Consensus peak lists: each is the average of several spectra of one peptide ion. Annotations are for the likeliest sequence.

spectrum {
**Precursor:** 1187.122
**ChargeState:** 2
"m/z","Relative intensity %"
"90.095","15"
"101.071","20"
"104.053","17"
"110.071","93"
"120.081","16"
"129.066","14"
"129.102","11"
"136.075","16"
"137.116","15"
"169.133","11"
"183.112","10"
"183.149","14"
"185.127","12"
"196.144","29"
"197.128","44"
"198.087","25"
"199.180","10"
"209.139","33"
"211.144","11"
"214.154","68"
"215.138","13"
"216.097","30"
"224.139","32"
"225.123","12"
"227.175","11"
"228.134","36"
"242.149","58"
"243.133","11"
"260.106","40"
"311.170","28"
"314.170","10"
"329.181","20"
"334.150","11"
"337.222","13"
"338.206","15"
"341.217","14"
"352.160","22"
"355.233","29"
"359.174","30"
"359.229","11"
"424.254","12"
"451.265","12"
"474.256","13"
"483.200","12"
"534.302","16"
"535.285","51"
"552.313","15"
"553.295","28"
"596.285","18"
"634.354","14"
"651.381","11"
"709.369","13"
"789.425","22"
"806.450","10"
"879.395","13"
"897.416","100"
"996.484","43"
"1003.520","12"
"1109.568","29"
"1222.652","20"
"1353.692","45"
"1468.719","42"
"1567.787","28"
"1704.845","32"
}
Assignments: y7 (897.416) | imm(H) (110.071) | a2 (214.154) | b2 (242.149) | y11 (1353.692) | internal VP (197.128) | y8 (996.484) | y12 (1468.719) | internal IN (228.134) | b2-H2O (224.139) | y14 (1704.845) | internal NT (216.097) | b3 (355.233) | y9 (1109.568) | b5-NH3 (553.295) | y13 (1567.787) | internal INT-H2O (311.170) | internal NT-H2O (198.087) | b7-NH3 (789.425) | internal HVD (352.160) | internal INT (329.181) | y10 (1222.652) | a1 (101.071) | imm(M) (104.053) | b5-H2O (552.313) | b3-NH3 (338.206) | internal LIN (341.217) | internal PL-CO (183.149) | b3-H2O (337.222) | b9-NH3 (1003.520) | b4-H2O (451.265) | b2-NH3 (225.123) | internal HVDM (483.200) | internal VP-CO (169.133) | b6-H2O (651.381) | internal LI (227.175) | internal PL (211.144) | b7 (806.450) | internal LI-CO (199.180)
Potential peptides:
#1 QLINTVHVDMLIVPLR[Label:13C(6)15N(4)]DEEE (secure)
Mods: a heavy SILAC label on R16
Elemental formula: C97[13C]6H171N23[15N]4O34S
Calculated mass: 2372.2285 Da
Organism: Escherichia coli

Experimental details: Organism: Escherichia coli. The technique used to fragment the peptides was HCD.